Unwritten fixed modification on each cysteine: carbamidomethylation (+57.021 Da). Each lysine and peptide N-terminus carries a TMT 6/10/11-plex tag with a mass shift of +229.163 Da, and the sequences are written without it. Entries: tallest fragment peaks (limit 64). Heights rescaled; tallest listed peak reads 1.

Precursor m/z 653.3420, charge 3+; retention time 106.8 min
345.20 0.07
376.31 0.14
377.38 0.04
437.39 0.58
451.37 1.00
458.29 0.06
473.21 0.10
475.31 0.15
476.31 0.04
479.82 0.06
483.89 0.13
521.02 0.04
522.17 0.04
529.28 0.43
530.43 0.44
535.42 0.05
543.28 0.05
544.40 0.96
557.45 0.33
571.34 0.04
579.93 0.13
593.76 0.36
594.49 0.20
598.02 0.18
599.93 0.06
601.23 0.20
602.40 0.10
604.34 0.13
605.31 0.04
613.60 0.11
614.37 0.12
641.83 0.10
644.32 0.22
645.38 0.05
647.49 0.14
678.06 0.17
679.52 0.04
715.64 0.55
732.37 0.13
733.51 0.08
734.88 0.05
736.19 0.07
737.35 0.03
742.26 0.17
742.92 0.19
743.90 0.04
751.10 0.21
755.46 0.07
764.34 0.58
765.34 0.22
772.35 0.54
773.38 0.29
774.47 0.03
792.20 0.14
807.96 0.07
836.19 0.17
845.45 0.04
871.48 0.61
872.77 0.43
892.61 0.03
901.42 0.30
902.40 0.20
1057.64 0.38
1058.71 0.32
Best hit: NEQYHWVQDALGLR, probability 99%
Formula: C85[13C]4H133N24[15N]O25; Share of listed intensity explained: 64%; Backbone bonds with an ion: 12 of 13; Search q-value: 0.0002; Stretches of unproven order: N1-E2
Fragment annotation: 345.20: y3, 458.29: y4, 529.28: y5, 644.32: y6, 772.35: y7, 871.48: y8, 1057.64: y9, 598.02: y10²⁺, 679.52: y11²⁺, 473.21: b2, 601.23: b3, 764.34: b4, 901.42: b5, 451.37: b5²⁺, 544.40: b6²⁺, 593.76: b7²⁺, 715.64: b9²⁺, 751.10: b10²⁺, 836.19: b12²⁺, 892.61: b13²⁺, 647.49: prec-H2O³⁺, 602.40: b3 13C, 645.38: y6 13C, 765.34: b4 13C, 773.38: y7 13C, 902.40: b5 13C, 1058.71: y9 13C

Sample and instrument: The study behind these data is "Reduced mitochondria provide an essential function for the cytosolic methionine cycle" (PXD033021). The sample was obtained from Paratrimastix pyriformis. Sample conditions: material: cells; tmt channels: differential centrifugation subcellular fractions (LOPIT). Proteins were subjected to digestion with trypsin. Spectra were acquired by CID fragmentation; the instrument was Orbitrap Fusion. Fragment tolerance: 0.5 m/z.